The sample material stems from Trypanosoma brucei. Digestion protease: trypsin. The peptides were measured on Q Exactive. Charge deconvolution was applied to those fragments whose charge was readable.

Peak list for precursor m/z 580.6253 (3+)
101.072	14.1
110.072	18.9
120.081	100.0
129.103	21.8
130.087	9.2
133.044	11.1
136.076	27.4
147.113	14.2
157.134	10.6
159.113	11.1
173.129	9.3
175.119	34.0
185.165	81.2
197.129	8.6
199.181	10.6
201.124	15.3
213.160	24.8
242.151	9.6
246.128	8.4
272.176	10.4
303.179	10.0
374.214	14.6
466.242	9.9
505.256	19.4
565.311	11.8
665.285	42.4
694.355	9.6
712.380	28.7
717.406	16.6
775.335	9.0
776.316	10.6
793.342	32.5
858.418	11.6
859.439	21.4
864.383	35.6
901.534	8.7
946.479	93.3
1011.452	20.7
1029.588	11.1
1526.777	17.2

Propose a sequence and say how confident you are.
VSSTGALLFAQC[+57.0215]MAQR (very high, 99%)

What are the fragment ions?
101.072: imm Q
120.081: imm F
133.044: imm C(cam)
159.113: a2
175.119: y1
242.151: int. GAL
303.179: y2
374.214: y3
505.256: y4
665.285: y5
776.316: y6-NH3
793.342: y6
864.383: y7
1011.452: y8

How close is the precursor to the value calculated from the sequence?
Using the theoretical m/z of 580.6238, one obtains an error of +2.6 ppm.